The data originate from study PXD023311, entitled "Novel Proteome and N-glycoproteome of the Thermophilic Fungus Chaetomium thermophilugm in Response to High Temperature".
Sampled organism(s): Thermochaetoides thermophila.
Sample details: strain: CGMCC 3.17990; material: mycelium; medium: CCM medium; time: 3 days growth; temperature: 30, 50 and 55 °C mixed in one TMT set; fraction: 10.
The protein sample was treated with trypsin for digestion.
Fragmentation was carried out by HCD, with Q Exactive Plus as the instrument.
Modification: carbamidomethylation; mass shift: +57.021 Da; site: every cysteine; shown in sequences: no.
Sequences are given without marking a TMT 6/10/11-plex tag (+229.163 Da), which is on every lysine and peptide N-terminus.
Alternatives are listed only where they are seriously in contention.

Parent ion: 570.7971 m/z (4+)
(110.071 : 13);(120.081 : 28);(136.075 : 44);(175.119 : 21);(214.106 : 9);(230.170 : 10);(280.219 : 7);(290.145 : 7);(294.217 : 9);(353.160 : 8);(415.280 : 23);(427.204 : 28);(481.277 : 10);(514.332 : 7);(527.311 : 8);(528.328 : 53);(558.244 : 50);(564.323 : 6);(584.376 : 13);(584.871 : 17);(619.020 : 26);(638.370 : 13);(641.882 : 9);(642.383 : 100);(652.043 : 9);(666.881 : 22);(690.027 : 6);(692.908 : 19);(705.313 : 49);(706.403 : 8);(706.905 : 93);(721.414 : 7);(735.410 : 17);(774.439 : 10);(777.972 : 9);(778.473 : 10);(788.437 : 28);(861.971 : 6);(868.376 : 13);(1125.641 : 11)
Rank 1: IKEPELDEYFMHDR (confidence 0.99)
Precursor mass error: -3.0 ppm | Backbone bonds with an ion: 10 of 13 | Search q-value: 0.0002 | Organism: Chaetomium thermophilum | Neutral mass: 2279.159 Da
Fragment annotation: 175.12 is y1+; 290.15 is y2+; 427.20 is y3+; 214.11 is y3++; 558.24 is y4+; 705.31 is y5+; 353.16 is y5++; 868.38 is y6+; 415.28 is b3++; 528.33 is b5++; 584.87 is b6++; 642.38 is b7++; 706.91 is b8++; 788.44 is b9++; 861.97 is b10++; 110.07 is imm H; 120.08 is imm F; 136.08 is imm Y; 230.17 is cleaved tag